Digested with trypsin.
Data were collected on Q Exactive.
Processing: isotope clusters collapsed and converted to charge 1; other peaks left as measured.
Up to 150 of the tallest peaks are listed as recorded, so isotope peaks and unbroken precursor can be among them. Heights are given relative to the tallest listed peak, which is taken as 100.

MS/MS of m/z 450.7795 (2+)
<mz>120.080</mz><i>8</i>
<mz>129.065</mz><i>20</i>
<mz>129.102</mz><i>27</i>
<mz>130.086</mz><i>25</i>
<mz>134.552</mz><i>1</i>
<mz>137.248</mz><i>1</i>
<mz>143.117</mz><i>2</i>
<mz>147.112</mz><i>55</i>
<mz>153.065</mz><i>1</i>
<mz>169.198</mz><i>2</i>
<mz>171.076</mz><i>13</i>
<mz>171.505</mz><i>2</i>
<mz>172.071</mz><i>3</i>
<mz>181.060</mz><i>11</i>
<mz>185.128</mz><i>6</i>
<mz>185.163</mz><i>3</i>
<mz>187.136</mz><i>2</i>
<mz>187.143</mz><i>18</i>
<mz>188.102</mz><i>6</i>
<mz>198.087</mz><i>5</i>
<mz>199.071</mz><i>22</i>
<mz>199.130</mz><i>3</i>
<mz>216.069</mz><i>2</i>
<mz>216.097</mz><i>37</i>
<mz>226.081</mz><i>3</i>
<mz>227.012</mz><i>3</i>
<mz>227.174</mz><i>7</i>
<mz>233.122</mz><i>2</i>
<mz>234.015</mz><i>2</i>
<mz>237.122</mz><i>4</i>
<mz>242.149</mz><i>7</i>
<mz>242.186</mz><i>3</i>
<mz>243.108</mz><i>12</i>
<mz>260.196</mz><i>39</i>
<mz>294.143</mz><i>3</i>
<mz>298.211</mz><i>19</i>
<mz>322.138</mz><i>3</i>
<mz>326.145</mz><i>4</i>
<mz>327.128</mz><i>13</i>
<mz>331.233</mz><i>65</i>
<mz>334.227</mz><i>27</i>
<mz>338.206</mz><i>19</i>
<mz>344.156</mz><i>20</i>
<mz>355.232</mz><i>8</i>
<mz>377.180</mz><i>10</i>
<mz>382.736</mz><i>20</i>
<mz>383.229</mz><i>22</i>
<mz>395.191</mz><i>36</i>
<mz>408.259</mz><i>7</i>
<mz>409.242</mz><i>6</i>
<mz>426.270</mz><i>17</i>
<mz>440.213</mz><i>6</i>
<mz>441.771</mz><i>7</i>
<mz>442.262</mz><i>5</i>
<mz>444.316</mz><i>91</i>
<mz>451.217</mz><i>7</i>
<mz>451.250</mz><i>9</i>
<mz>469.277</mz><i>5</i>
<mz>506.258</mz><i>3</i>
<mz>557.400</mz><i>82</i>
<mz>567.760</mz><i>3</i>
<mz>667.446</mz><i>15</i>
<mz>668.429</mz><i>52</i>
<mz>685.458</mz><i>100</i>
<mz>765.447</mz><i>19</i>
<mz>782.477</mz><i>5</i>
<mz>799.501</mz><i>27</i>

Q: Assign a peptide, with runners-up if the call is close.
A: TNQLLAIK 0.99

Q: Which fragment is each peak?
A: 129.102 y1-H2O, 130.086 y1-NH3, 147.112 y1, 185.128 int. LA, 188.102 a2, 198.087 b2-H2O, 199.071 b2-NH3, 216.097 b2, 227.174 int. LL, 242.149 int. QL, 242.186 y2-H2O, 243.108 int. NQ, 260.196 y2, 298.211 int. LLA, 326.145 b3-H2O, 327.128 b3-NH3, 331.233 y3, 344.156 b3, 355.232 int. QLL, 426.270 int. QLLA, 440.213 b4-NH3, 441.771 p-H2O^2+, 442.262 p-NH3^2+, 444.316 y4, 469.277 int. NQLL, 557.400 y5, 668.429 y6-NH3, 685.458 y6, 782.477 y7-NH3, 799.501 y7

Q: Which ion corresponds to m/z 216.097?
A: m/z 216.097, ion b2, the first 2 residues (TN), charge 1+.

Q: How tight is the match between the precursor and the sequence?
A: Calculated m/z: 450.7793; error: +0.5 ppm.

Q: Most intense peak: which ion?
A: It is y6 at m/z 685.458: the last 6 residues (QLLAIK), charge 1+.